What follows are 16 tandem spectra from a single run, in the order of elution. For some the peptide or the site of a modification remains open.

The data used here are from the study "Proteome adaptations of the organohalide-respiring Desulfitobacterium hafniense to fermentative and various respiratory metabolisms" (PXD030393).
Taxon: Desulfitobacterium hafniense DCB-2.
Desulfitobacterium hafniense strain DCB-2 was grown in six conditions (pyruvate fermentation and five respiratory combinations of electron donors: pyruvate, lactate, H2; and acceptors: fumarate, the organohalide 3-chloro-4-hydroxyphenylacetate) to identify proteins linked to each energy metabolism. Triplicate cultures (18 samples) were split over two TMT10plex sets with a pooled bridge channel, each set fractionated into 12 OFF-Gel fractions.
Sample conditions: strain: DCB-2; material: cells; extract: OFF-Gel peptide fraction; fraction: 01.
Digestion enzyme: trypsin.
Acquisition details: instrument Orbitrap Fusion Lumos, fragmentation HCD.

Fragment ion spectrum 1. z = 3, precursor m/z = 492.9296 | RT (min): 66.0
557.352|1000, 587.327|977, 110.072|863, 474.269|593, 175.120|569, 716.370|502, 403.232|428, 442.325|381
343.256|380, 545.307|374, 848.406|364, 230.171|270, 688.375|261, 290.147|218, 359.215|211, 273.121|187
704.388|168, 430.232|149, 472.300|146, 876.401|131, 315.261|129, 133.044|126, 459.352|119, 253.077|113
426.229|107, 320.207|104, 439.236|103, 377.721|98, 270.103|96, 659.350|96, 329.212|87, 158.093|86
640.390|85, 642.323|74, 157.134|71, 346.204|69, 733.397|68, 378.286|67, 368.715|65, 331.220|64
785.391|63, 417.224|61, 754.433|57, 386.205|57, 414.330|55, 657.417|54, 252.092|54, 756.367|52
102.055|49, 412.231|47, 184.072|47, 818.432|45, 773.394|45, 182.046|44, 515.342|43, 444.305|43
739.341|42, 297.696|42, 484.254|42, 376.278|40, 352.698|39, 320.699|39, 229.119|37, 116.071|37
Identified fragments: 158.093 (y1-NH3) | 175.120 (y1) | 229.119 (internal ID) | 230.171 (intact tag) | 273.121 (y2-NH3) | 290.147 (y2) | 315.261 (a1) | 343.256 (b1) | 386.205 (y3-NH3) | 403.232 (y3) | 414.330 (a2) | 442.325 (b2) | 474.269 (y4) | 545.307 (y5) | 557.352 (b3) | 640.390 (b4-CH4SO) | 642.323 (y6-NH3) | 659.350 (y6) | 704.388 (b4) | 754.433 (b5-CH4SO) | 756.367 (y7-NH3) | 773.394 (y7) | 818.432 (b5)
Candidate: [+229.1629]-IVDM[+15.9949]NNAAIDR (0.99)
Mass error: +4.4 ppm | Matched intensity: 48%

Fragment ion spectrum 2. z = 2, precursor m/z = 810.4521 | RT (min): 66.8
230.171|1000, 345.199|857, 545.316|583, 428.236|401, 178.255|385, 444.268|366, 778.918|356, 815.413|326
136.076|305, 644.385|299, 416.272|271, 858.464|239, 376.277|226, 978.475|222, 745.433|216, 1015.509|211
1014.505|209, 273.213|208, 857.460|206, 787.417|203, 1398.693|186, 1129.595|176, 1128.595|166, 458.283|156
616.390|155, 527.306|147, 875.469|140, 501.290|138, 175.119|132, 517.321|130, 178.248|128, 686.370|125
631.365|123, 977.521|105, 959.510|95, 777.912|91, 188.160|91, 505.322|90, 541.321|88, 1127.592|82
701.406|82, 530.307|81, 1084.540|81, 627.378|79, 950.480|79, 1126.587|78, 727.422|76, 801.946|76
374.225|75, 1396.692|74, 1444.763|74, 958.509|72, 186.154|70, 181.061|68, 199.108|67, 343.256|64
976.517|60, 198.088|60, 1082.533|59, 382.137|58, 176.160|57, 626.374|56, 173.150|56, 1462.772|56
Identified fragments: 230.171 (intact tag) | 345.199 (b1) | 376.277 (y1) | 416.272 (a2) | 444.268 (b2) | 505.322 (y2) | 517.321 (a3) | 527.306 (b3-H2O) | 545.316 (b3) | 616.390 (a4) | 626.374 (b4-H2O) | 644.385 (b4) | 727.422 (b5-H2O) | 745.433 (b5) | 801.946 (prec-NH3²⁺) | 857.460 (y5-H2O) | 875.469 (y5) | 958.509 (y6-H2O) | 976.517 (y6)
Candidate: [+229.1629]-DVTVTP[+15.9949]EQEK[+229.1629] (0.65) / other (0.35)

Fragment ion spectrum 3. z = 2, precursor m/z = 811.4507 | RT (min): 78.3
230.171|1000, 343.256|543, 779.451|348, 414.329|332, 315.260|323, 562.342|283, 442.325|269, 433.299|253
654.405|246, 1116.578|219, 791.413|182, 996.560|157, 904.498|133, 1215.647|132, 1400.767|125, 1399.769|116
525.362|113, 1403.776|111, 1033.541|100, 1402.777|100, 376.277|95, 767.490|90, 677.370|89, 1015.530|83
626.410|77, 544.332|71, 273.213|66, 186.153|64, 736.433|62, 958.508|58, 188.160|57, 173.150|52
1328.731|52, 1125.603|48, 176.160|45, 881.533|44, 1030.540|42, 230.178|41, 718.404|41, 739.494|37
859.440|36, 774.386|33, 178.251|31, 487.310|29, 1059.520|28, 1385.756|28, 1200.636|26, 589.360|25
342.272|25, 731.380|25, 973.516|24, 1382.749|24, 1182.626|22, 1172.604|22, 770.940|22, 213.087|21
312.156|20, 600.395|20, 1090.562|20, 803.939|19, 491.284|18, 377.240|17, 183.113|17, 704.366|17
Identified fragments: 230.171 (intact tag) | 315.260 (a1) | 343.256 (b1) | 376.277 (y1) | 414.329 (a2) | 433.299 (y2) | 442.325 (b2) | 525.362 (b3-CH4SO) | 544.332 (y3-H2O) | 562.342 (y3) | 589.360 (b3) | 654.405 (b4-CH4SO) | 677.370 (y4) | 718.404 (b4) | 767.490 (b5-CH4SO) | 774.386 (y5-NH3) | 779.451 (prec-CH4SO²⁺) | 791.413 (y5) | 881.533 (b6-CH4SO) | 904.498 (y6) | 996.560 (b7-CH4SO) | 1015.530 (y7-H2O) | 1033.541 (y7) | 1116.578 (y8-CH4SO) | 1125.603 (b8-CH4SO) | 1182.626 (b9-CH4SO) | 1215.647 (y9-CH4SO)
Candidate: [+229.1629]-LVM[+15.9949]EINDEGK[+229.1629] (0.99)
Mass error: +4.3 ppm | Matched intensity: 77%

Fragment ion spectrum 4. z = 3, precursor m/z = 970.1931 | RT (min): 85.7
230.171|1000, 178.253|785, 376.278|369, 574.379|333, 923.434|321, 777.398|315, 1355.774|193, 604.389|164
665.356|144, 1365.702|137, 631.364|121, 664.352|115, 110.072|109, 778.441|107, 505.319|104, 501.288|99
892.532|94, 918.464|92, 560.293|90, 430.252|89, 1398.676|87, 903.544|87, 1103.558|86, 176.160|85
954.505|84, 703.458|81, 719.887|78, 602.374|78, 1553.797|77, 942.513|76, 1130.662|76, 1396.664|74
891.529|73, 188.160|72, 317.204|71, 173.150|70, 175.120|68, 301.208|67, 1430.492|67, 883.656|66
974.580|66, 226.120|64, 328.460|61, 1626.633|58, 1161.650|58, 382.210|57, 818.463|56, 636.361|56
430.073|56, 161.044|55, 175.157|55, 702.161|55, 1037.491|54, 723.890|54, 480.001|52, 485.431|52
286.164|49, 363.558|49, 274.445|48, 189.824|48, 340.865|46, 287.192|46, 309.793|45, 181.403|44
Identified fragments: 230.171 (intact tag) | 317.204 (b1) | 376.278 (y1) | 382.210 (internal PQGV) | 505.319 (y2) | 560.293 (b4) | 604.389 (y3) | 631.364 (internal DGTK[+229.1629]) | 703.458 (y4) | 719.887 (b10²⁺) | 777.398 (b11²⁺) | 903.544 (y6) | 918.464 (b14²⁺) | 923.434 (b7) | 974.580 (y7) | 1103.558 (b18²⁺) | 1130.662 (y9) | 1355.774 (y11) | 1553.797 (b11)
Candidate: [+229.1629]-SGGETFDGTK[+229.1629]DPQGVAAQ[+0.9840]VVEK[+229.1629] (0.98)
Mass error: +4.8 ppm | Matched intensity: 45%

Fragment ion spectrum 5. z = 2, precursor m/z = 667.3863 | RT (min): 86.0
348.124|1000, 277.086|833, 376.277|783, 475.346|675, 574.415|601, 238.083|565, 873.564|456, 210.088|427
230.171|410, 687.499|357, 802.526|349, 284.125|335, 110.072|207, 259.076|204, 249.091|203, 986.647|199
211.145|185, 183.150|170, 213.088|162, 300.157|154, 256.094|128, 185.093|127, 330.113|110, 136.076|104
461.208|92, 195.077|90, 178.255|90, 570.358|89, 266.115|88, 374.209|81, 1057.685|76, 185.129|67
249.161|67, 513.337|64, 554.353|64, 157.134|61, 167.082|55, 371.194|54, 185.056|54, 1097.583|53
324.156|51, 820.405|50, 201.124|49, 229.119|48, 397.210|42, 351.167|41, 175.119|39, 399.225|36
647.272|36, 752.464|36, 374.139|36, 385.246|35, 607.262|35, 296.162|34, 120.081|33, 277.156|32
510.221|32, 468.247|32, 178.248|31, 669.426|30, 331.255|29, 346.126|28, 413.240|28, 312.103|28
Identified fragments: 157.134 (internal AL-CO) | 185.129 (internal AL) | 201.124 (internal DI-CO) | 213.088 (b2-CH4SO) | 229.119 (internal DI) | 230.171 (intact tag) | 249.091 (a2) | 259.076 (b2-H2O) | 277.086 (b2) | 284.125 (b3-CH4SO) | 300.157 (internal LAD) | 330.113 (b3-H2O) | 348.124 (b3) | 371.194 (internal ALAD) | 376.277 (y1) | 397.210 (b4-CH4SO) | 399.225 (internal ADIV) | 413.240 (internal LADI) | 461.208 (b4) | 468.247 (b5-CH4SO) | 475.346 (y2) | 574.415 (y3) | 647.272 (b6) | 687.499 (y4) | 802.526 (y5) | 873.564 (y6) | 986.647 (y7) | 1057.685 (y8)
Candidate: M[+15.9949]EALADIVVK[+229.1629] (0.99)
Mass error: +4.1 ppm | Matched intensity: 69%

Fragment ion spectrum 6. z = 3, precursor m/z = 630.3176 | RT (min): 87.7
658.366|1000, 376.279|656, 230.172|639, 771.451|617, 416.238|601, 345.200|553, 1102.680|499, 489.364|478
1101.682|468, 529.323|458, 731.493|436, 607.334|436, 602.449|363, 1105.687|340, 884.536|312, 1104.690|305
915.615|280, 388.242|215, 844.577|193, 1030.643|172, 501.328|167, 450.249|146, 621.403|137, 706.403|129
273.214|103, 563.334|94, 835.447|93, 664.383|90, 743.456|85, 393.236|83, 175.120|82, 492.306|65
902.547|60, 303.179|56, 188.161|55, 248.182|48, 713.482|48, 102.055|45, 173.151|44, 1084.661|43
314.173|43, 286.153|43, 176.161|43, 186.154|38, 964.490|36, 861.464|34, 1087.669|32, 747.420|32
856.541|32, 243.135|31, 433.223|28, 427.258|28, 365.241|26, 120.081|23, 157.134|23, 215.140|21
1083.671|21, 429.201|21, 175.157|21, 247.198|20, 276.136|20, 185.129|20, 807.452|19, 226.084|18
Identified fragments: 102.055 (Imm-E) | 120.081 (Imm-F) | 175.120 (y1) | 230.172 (intact tag) | 286.153 (y2-NH3) | 303.179 (y2) | 365.241 (a1) | 393.236 (b1) | 433.223 (y3-NH3) | 450.249 (y3) | 492.306 (b2) | 563.334 (y4) | 607.334 (b3) | 664.383 (y5) | 706.403 (b4) | 747.420 (y6-CH4SO) | 807.452 (a5) | 835.447 (b5) | 861.464 (y7-CH4SO) | 964.490 (b6)
Candidate: [+229.1629]-YVDVEENM[+15.9949]TLFQR (0.90)
Mass error: +3.7 ppm | Matched intensity: 19%

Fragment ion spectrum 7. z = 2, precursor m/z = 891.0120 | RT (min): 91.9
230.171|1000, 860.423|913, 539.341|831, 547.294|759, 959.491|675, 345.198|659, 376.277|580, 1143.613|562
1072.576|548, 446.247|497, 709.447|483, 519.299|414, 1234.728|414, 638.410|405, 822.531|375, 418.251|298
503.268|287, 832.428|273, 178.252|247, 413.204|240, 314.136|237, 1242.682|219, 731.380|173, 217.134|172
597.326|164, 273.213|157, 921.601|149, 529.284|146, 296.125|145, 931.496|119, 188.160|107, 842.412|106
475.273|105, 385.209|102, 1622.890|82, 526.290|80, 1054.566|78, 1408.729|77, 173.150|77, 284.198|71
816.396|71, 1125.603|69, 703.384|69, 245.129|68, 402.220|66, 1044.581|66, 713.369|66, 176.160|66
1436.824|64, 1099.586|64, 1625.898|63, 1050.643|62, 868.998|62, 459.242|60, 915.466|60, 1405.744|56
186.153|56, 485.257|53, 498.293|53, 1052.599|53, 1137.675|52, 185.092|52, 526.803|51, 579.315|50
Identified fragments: 185.092 (internal PS) | 230.171 (intact tag) | 284.198 (internal VLA) | 296.125 (internal PSQ[+0.9840]-H2O) | 314.136 (internal PSQ[+0.9840]) | 345.198 (b1) | 376.277 (y1) | 413.204 (internal PSQ[+0.9840]V) | 418.251 (a2) | 446.247 (b2) | 519.299 (a3) | 526.290 (internal PSQ[+0.9840]VL) | 529.284 (b3-H2O) | 539.341 (y2) | 547.294 (b3) | 597.326 (internal PSQ[+0.9840]VLA) | 638.410 (y3) | 703.384 (a5) | 709.447 (y4) | 713.369 (b5-H2O) | 731.380 (b5) | 822.531 (y5) | 832.428 (a6) | 842.412 (b6-H2O) | 860.423 (b6) | 921.601 (y6) | 931.496 (a7) | 959.491 (b7) | 1044.581 (a8) | 1050.643 (y7) | 1054.566 (b8-H2O) | 1072.576 (b8) | 1125.603 (b9-H2O) | 1137.675 (y8) | 1143.613 (b9) | 1234.728 (y9) | 1242.682 (b10) | 1405.744 (b11) | 1436.824 (y11)
Candidate: [+229.1629]-DTTPSQ[+0.9840]VLAVYK[+229.1629] (0.99)
Mass error: +3.9 ppm | Matched intensity: 84%

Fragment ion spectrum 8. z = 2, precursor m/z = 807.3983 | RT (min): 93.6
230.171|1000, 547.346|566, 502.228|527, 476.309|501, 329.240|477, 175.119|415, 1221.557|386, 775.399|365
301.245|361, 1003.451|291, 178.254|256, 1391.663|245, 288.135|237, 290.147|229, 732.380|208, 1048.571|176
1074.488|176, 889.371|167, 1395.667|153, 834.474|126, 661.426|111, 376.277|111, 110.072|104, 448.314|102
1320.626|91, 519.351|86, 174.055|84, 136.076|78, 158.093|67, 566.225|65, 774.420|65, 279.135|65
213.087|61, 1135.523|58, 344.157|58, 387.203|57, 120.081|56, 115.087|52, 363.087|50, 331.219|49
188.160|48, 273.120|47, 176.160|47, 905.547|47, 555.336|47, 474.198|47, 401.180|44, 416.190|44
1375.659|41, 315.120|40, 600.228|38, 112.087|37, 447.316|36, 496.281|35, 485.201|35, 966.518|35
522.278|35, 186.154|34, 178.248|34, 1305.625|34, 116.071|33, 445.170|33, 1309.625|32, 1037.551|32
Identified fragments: 112.087 (Imm-R-NH3) | 120.081 (Imm-F) | 158.093 (y1-NH3) | 175.119 (y1) | 230.171 (intact tag) | 273.120 (y2-NH3) | 290.147 (y2) | 301.245 (a1) | 329.240 (b1) | 387.203 (internal PW[+3.9949]V) | 401.180 (y3-H2O) | 448.314 (a2) | 476.309 (b2) | 502.228 (y4-CH4SO) | 519.351 (a3) | 547.346 (b3) | 566.225 (y4) | 775.399 (prec-CH4SO²⁺) | 834.474 (b5) | 1003.451 (y8-CH4SO) | 1048.571 (b7) | 1074.488 (y9-CH4SO) | 1221.557 (y10-CH4SO)
Candidate: [+229.1629]-VFAPW[+3.9949]VDM[+15.9949]EDR (0.90)
Mass error: +3.8 ppm | Matched intensity: 66%

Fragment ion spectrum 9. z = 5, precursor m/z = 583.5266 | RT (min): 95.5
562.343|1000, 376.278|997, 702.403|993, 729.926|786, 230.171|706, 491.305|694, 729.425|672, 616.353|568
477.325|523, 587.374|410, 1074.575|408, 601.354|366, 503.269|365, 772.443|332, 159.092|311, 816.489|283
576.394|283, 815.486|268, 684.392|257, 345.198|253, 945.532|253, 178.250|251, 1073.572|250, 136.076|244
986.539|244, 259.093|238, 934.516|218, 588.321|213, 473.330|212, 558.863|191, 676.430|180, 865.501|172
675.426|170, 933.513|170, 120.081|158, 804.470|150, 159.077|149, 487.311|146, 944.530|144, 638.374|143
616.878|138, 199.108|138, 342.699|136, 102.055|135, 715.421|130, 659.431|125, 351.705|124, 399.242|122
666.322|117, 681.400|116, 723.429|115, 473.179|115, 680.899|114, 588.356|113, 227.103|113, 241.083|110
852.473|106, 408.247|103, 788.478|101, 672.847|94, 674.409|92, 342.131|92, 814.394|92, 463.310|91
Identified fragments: 102.055 (Imm-E) | 159.092 (Imm-W) | 230.171 (intact tag) | 342.131 (internal PED) | 345.198 (b1) | 376.278 (y1) | 473.179 (internal DWNG) | 503.269 (b3) | 558.863 (y6²⁺) | 587.374 (y3) | 588.356 (a4) | 616.353 (b4) | 680.899 (y8²⁺) | 681.400 (y8²⁺ iso1) | 715.421 (b5) | 729.425 (y9²⁺) | 729.926 (y9²⁺ iso1) | 772.443 (b6) | 986.539 (b8)
Candidate: [+229.1629]-N[+0.9840]GTIVGVDWNGIPEDATK[+229.1629]PNK[+229.1629] (0.99)
Mass error: +3.9 ppm | Matched intensity: 39%

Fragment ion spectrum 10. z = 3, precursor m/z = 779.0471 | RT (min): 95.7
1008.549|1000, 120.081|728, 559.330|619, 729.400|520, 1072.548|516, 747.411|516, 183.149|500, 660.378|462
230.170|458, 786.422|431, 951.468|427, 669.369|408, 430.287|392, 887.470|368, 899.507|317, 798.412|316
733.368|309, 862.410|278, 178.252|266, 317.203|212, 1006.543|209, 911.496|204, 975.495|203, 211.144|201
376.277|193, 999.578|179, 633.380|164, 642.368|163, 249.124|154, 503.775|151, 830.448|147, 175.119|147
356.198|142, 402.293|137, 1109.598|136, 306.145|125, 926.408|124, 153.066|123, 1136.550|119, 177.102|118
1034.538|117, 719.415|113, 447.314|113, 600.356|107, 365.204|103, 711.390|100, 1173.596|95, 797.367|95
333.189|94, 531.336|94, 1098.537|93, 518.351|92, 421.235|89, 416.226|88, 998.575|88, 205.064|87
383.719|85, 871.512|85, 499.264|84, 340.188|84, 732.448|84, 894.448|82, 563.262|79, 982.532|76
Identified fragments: 120.081 (Imm-F) | 175.119 (y1) | 230.170 (intact tag) | 306.145 (internal GFT) | 317.203 (b1) | 333.189 (y3) | 340.188 (internal PLE) | 402.293 (a2) | 430.287 (b2) | 531.336 (a3) | 559.330 (b3) | 642.368 (b4-H2O) | 660.378 (b4) | 719.415 (a5) | 729.400 (b5-H2O) | 747.411 (b5) | 797.367 (y7) | 830.448 (b6-CH4SO) | 887.470 (b7-CH4SO) | 894.448 (b6) | 926.408 (y8) | 951.468 (b7) | 1034.538 (b8-CH4SO) | 1098.537 (b8) | 1136.550 (y10)
Candidate: [+229.1629]-SIETSM[+15.9949]GFTPLEGLMM[+31.9898]GTR (0.45) / [+229.1629]-SIETSM[+15.9949]GFTPLEGLM[+31.9898]MGTR (0.40)
The fragments leave the site open.

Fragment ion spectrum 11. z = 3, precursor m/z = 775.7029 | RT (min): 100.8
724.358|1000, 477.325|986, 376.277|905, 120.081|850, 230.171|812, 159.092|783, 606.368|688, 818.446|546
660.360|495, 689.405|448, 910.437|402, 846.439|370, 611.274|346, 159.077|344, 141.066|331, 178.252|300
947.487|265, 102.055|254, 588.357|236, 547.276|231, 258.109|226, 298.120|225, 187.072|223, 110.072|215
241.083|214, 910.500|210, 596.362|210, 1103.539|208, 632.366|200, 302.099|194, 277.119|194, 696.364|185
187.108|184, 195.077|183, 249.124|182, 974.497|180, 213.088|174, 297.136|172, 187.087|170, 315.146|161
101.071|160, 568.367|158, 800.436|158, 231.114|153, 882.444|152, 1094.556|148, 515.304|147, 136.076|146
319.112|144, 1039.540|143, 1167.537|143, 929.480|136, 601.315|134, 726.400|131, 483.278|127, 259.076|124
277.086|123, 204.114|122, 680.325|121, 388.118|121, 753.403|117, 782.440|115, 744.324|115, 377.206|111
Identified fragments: 101.071 (Imm-Q) | 102.055 (Imm-E) | 120.081 (Imm-F) | 159.092 (Imm-W) | 230.171 (intact tag) | 376.277 (y1) | 377.206 (y4²⁺) | 477.325 (y2) | 588.357 (y3-H2O) | 606.368 (y3) | 611.274 (b3) | 689.405 (y4-CH4SO) | 696.364 (a4) | 724.358 (b4) | 753.403 (y4) | 818.446 (y5-CH4SO) | 882.444 (y5) | 910.437 (b5) | 947.487 (y6-CH4SO) | 1094.556 (y7-CH4SO) | 1167.537 (b7)
Candidate: [+229.1629]-M[+31.9898]MSLWQEFEEM[+15.9949]ETK[+229.1629] (0.55) / [+229.1629]-MM[+31.9898]SLWQEFEEM[+15.9949]ETK[+229.1629] (0.35)
The fragments leave the site open.

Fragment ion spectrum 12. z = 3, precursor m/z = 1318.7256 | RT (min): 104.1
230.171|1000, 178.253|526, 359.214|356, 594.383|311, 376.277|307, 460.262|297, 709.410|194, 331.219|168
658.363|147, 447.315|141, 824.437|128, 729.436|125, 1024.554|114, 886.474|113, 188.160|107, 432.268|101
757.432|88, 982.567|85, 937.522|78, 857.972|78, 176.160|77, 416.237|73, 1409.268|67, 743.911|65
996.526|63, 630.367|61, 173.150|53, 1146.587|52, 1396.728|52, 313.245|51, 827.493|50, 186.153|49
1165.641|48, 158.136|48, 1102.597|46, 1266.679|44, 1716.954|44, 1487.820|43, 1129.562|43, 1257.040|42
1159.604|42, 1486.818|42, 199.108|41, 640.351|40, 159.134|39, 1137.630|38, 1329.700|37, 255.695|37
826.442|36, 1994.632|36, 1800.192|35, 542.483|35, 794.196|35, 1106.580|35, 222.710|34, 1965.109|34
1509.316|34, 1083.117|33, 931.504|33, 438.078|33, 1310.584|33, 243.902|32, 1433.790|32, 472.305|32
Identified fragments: 199.108 (internal TP) | 230.171 (intact tag) | 331.219 (a1) | 359.214 (b1) | 376.277 (y1) | 432.268 (a2) | 447.315 (y2) | 460.262 (b2) | 594.383 (y3) | 630.367 (a4) | 640.351 (b4-H2O) | 658.363 (b4) | 709.410 (y4) | 729.436 (a5) | 743.911 (b9²⁺) | 757.432 (b5) | 824.437 (y5) | 857.972 (b11²⁺) | 886.474 (b6) | 931.504 (b12²⁺) | 937.522 (y6) | 1024.554 (y7) | 1129.562 (b8) | 1137.630 (y8) | 1266.679 (y9) | 1486.818 (b9) | 1487.820 (b9 iso1)
Candidate: [+229.1629]-ETPTVEENK[+229.1629]VEFEPIK[+229.1629]EEISIDDFAK[+229.1629] with an M+1 precursor (0.99)
Matched intensity: 66%

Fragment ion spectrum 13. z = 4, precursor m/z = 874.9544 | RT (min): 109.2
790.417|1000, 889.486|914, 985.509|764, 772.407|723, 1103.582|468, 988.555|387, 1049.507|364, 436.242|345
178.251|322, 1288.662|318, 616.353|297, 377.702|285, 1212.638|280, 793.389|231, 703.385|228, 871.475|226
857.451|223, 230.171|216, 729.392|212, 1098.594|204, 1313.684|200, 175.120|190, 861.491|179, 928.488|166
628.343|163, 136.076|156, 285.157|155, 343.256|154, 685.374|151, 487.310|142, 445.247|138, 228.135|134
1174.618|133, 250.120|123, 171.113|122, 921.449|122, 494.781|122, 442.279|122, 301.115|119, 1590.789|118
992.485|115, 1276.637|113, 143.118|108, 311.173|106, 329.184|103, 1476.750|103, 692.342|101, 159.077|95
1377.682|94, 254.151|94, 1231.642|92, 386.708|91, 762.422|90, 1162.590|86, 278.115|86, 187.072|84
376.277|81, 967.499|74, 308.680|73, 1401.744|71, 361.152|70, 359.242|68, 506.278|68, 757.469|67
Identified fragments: 136.076 (Imm-Y) | 143.118 (internal GL-CO) | 159.077 (internal GT) | 171.113 (internal GL) | 175.120 (y1) | 187.072 (internal GE) | 228.135 (internal IN) | 230.171 (intact tag) | 250.120 (internal NY-CO) | 278.115 (internal NY) | 285.157 (internal GIN) | 301.115 (internal DAGG) | 311.173 (internal TNL-H2O) | 329.184 (internal TNL) | 343.256 (b1) | 359.242 (y3) | 442.279 (y4-CH4SO) | 487.310 (b3) | 506.278 (y4) | 616.353 (b4) | 628.343 (y6-CH4SO) | 685.374 (b5-H2O) | 692.342 (y6) | 703.385 (b5) | 729.392 (y7-CH4SO) | 762.422 (a6) | 772.407 (b6-H2O) | 790.417 (b6) | 793.389 (y7) | 857.451 (y8-CH4SO) | 861.491 (a7) | 871.475 (b7-H2O) | 889.486 (b7) | 921.449 (y8) | 928.488 (y9-CH4SO) | 985.509 (y10-CH4SO) | 988.555 (b8) | 992.485 (y9) | 1049.507 (y10) | 1098.594 (y11-CH4SO) | 1103.582 (b9) | 1162.590 (y11) | 1174.618 (b10) | 1212.638 (y12-CH4SO) | 1231.642 (b11) | 1276.637 (y12) | 1288.662 (b12) | 1313.684 (y13-CH4SO) | 1377.682 (y13) | 1401.744 (b13) | 1476.750 (y14-CH4SO) | 1590.789 (y15-CH4SO)
Candidate: [+229.1629]-ISGESSVVDAGGLGTIGINYTNLGAQTGEM[+15.9949]ALR (0.99)
Mass error: +4.8 ppm | Matched intensity: 86%

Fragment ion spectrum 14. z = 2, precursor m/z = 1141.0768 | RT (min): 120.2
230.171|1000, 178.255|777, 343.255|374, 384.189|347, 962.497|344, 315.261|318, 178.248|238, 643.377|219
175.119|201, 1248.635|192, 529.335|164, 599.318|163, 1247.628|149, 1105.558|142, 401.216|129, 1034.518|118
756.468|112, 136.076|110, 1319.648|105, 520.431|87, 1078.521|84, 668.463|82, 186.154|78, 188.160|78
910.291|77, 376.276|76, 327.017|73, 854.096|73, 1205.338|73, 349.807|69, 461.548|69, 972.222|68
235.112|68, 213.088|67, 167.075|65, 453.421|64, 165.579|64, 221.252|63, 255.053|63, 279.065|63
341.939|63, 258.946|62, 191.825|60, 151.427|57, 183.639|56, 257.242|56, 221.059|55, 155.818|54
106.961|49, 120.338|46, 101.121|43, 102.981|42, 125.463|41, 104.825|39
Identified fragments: 136.076 (Imm-Y) | 175.119 (y1) | 230.171 (intact tag) | 279.065 (internal M[+31.9898]D) | 315.261 (a1) | 343.255 (b1) | 384.189 (y3-NH3) | 401.216 (y3) | 529.335 (b2) | 599.318 (y5) | 643.377 (b3) | 756.468 (b4) | 962.497 (y8) | 1034.518 (b6) | 1105.558 (b7) | 1247.628 (y11) | 1248.635 (y11 iso1) | 1319.648 (b9)
Candidate: [+229.1629]-IWNLM[+31.9898]DAVDSYIPTPER (0.90)
Mass error: +4.0 ppm | Matched intensity: 57%

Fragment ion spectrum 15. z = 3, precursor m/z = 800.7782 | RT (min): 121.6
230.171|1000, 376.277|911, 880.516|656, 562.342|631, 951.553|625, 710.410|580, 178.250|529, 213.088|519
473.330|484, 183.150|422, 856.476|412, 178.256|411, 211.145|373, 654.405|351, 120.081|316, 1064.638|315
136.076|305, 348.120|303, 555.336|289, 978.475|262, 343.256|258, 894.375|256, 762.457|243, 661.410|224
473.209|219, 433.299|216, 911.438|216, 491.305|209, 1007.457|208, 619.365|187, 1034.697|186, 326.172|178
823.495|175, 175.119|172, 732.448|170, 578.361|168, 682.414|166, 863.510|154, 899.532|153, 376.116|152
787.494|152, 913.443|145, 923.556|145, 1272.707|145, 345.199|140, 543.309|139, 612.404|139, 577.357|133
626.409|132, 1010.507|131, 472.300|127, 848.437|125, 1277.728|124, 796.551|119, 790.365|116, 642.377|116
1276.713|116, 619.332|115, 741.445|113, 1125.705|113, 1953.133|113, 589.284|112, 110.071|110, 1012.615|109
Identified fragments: 120.081 (Imm-F) | 136.076 (Imm-Y) | 230.171 (intact tag) | 326.172 (internal LPD) | 343.256 (b1) | 376.277 (y1) | 473.209 (internal PDIM[+15.9949]) | 491.305 (y2) | 562.342 (y3) | 661.410 (y4) | 682.414 (a4) | 710.410 (b4) | 762.457 (y5) | 823.495 (b5) | 863.510 (y6) | 880.516 (b6) | 923.556 (a7) | 951.553 (b7) | 1064.638 (b8) | 1276.713 (b10)
Candidate: [+229.1629]-IYGFIGALPDIM[+15.9949]TTVADK[+229.1629] with an M+1 precursor (0.90)
Matched intensity: 45%

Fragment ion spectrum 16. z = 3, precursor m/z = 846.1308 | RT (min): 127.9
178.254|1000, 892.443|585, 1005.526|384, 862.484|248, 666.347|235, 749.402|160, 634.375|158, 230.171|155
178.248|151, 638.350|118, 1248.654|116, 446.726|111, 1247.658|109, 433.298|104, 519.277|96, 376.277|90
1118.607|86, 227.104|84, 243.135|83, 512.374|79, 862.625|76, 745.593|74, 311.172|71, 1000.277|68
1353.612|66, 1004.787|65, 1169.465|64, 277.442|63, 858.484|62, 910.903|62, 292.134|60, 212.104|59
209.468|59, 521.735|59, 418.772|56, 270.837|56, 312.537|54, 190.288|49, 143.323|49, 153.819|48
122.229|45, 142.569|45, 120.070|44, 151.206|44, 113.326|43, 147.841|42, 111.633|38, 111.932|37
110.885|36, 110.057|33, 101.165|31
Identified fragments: 227.104 (internal PE) | 230.171 (intact tag) | 243.135 (internal EI) | 376.277 (y1) | 433.298 (y2) | 519.277 (b2) | 634.375 (y4) | 638.350 (a3) | 666.347 (b3) | 749.402 (y5) | 862.484 (y6) | 892.443 (b5) | 1005.526 (b6) | 1118.607 (b7) | 1247.658 (b8) | 1248.654 (b8 iso1)
Candidate: [+229.1629]-AW[+31.9898]FPEIIEVGATVLDSNGK[+229.1629] (0.90)
Mass error: +3.1 ppm | Matched intensity: 48%